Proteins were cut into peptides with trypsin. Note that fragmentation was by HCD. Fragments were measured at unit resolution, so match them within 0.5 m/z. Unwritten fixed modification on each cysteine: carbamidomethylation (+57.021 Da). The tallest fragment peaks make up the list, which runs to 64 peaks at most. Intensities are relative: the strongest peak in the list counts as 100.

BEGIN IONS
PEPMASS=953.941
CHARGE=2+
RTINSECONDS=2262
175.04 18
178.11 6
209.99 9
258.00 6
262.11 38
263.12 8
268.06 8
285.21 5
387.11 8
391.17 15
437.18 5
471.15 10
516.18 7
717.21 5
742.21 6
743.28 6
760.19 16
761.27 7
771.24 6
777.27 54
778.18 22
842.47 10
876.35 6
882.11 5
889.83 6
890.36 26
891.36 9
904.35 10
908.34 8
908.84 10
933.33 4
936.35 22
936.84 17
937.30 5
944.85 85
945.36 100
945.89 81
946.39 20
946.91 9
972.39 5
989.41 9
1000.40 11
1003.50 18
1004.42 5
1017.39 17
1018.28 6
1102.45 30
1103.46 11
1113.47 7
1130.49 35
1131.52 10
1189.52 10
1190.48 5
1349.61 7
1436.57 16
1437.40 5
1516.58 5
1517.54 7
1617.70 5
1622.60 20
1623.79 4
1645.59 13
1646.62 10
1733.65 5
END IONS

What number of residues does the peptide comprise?
Residues: 16.

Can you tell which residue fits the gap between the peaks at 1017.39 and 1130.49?
Taking the difference yields 113.10, in agreement with leucine or isoleucine (L/I), residue mass 113.08.

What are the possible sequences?
QRGESCSVLLPCEESR 99%

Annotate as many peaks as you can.
mz,ion
175.04,y1
262.11,y2
268.06,b2-NH3
285.21,b2
391.17,y3
471.15,b4
760.19,y6-NH3
761.27,y6-NH3 13C
777.27,y6
778.18,y6 13C
876.35,a8
889.83,y15^2+
890.36,y7
891.36,y7 13C
904.35,b8
945.36,precursor-H2O^2+
989.41,a9
1000.40,b9-NH3
1003.50,y8
1004.42,y8 13C
1017.39,b9
1018.28,b9 13C
1102.45,y9
1103.46,y9 13C
1113.47,b10-NH3
1130.49,b10
1131.52,b10 13C
1189.52,y10
1190.48,y10 13C
1349.61,y11
1436.57,y12
1437.40,y12 13C
1516.58,b13
1617.70,a14
1622.60,y14
1623.79,y14 13C
1645.59,b14
1646.62,b14 13C